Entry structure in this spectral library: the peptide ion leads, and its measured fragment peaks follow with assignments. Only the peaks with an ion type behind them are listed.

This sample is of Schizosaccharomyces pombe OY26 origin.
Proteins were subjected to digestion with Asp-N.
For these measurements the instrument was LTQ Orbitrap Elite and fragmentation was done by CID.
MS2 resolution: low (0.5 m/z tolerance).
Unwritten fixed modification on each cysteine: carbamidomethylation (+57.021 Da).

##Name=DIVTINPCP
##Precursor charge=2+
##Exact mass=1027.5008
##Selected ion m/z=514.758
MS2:
• [201.01:20] [a2]
• [229.01:11] [b2]
• [328.11:5] [b3]
• [373.11:11] [y3]
• [411.09:11] [b4-H2O]
• [429.33:9] [b4]
• [487.16:100] [y4]
• [488.15:4] [y4 isotope]
• [524.28:47] [b5-H2O]
• [542.28:41] [b5]
• [656.28:12] [b6]
• [701.27:7] [y6]
• [800.42:22] [y7]
• [801.36:6] [y7 isotope]
• [913.35:11] [b8 or y8]
Reliability: 99%

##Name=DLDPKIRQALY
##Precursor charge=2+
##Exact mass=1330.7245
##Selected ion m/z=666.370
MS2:
• [201.09:4] [a2]
• [495.01:100] [y8 2+]
• [576.17:9] [b10 2+]
• [609.15:9] [y10 2+]
• [763.48:13] [y6]
• [988.64:10] [y8]
• [989.65:4] [y8 isotope]
Reliability: 90%